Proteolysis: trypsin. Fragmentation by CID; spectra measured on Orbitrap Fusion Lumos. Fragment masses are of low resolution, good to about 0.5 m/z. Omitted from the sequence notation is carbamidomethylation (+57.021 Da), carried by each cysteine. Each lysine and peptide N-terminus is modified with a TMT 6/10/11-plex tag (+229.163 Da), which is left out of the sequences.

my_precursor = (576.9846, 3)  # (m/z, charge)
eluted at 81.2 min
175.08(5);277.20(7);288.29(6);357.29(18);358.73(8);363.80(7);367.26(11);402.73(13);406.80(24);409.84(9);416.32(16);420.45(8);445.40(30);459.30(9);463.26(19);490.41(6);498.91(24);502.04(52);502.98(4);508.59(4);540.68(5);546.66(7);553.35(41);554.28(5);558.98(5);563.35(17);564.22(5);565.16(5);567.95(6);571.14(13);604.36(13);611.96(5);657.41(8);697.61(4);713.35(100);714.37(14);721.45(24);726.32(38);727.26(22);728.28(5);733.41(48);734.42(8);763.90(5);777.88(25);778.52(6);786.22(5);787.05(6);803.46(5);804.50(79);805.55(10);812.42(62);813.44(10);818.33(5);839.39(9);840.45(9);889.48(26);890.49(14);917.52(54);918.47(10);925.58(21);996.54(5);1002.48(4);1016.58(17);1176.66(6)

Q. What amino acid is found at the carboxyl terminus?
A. Arginine [R].

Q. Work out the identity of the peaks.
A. 175.08 = y1, 288.29 = y2, 416.32 = y3, 553.35 = y4, 277.20 = y4 2+, 713.35 = y5, 357.29 = y5 2+, 812.42 = y6, 406.80 = y6 2+, 925.58 = y7, 463.26 = y7 2+, 996.54 = y8, 498.91 = y8 2+, 563.35 = y9 2+, 490.41 = b2, 604.36 = b3, 733.41 = b4, 367.26 = b4 2+, 804.50 = b5, 402.73 = b5 2+, 917.52 = b6, 459.30 = b6 2+, 1016.58 = b7, 1176.66 = b8, 657.41 = b9 2+, 721.45 = b10 2+, 777.88 = b11 2+, 571.14 = prec-H2O 3+, 714.37 = y5 isotope, 734.42 = b4 isotope, 805.55 = b5 isotope, 813.44 = y6 isotope, 918.47 = b6 isotope

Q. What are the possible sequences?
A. IFNEALVCHQIR (99%)

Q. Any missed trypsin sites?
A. None were missed.

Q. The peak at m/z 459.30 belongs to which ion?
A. At m/z 459.30: b6 2+, corresponding to the first 6 residues (IFNEAL), charge 2+.